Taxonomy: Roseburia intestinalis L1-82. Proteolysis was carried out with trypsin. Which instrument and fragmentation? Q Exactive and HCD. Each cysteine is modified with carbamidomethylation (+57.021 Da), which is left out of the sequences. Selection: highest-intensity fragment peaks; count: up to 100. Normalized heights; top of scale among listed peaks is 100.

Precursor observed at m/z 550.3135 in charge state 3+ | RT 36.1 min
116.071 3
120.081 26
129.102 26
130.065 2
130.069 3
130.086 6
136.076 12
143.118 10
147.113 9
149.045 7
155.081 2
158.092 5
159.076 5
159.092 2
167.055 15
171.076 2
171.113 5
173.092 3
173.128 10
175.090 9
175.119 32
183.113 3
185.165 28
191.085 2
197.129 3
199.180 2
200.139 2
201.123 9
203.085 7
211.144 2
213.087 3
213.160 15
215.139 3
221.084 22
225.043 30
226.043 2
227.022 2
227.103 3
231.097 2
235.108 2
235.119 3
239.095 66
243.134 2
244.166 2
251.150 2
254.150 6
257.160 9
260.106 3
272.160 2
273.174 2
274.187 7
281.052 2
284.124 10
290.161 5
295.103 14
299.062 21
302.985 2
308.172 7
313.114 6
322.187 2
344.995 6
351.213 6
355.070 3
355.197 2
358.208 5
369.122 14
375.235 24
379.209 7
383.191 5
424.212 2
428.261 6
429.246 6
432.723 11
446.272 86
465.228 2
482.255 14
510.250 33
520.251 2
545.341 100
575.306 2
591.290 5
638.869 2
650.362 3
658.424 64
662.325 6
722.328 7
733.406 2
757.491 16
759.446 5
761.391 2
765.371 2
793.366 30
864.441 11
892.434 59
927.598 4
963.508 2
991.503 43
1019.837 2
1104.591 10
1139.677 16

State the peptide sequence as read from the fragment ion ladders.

The 3+ precursor ion, m/z 550.3135, has neutral mass 1647.919 Da.

y ladder, starting at 19.018 for water plus a proton, read from the C-terminus:
y1 175.119: +156.101 = R
y2 274.187: +99.068 = V
y3 375.235: +101.048 = T
y4 446.272: +71.037 = A
y5 545.341: +99.069 = V
y6 658.424: +113.083 = L/I
y7 757.491: +99.067 = V
y9 927.598: +170.107 = a gap that may be A + V, or G + L/I (this step gives no order)
y11 1139.677: +212.079 = a gap that may be D + P (this step gives no order)
Step from the last y ion to MH+: 509.25 = an unread stretch

b ladder from the N-terminus, baseline proton = 1.007:
b2 203.085: +202.078 = a gap that may be A + M, or D + S, or T + T (this step gives no order)
b3 260.106: +57.021 = G
b5 510.250: +250.144 = a gap that may be H + L/I (this step gives no order)
b7 722.328: +212.078 = a gap that may be D + P (this step gives no order)
b8 793.366: +71.038 = A
b9 892.434: +99.068 = V
b10 991.503: +99.069 = V
b11 1104.591: +113.088 = L/I

These steps get as far as <gap 202.078>G<gap 250.144><gap 212.078>AVVLVATVR, leaving the gaps open. Leu and Ile weigh the same, so both are written L.

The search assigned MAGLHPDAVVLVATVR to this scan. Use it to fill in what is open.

MA weighs 202.078, for the gap of 202.078.
LH weighs 250.143, for the gap of 250.144.
PD weighs 212.080, for the gap of 212.078.
Total: 1647.913 Da calculated, 1647.919 Da from the precursor.

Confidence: 99%
Assignments:
mz,ion
545.341,y5
446.272,y4
658.424,y6
892.434,b9
991.503,b10
510.250,b5
175.119,y1
793.366,b8
185.165,int(VL-CO)
375.235,y3
757.491,y7
1139.677,y11
213.160,int(VL)
482.255,a5
864.441,a9
284.124,int(PDA)
1104.591,b11
143.118,int(GL-CO)
173.128,int(TV-CO)
201.123,int(TV)
175.090,a2
257.160,y2-NH3
379.209,int(AGLH)
308.172,int(GLH)
274.187,y2
203.085,b2
722.328,b7
429.246,y4-NH3
254.150,int(VAT-H2O)
428.261,y4-H2O
171.113,int(GL)
759.446,y15(2+)
358.208,y3-NH3
383.191,int(PDAV)
158.092,y1-NH3
927.598,y9
213.087,int(PD)
183.113,int(TV-H2O)
235.119,int(HP)
173.092,int(AT)
260.106,b3
638.869,y12(2+)
765.371,a8
272.160,int(VAT)
963.508,a10
251.150,int(LH)
155.081,int(AT-H2O)
273.174,y5(2+)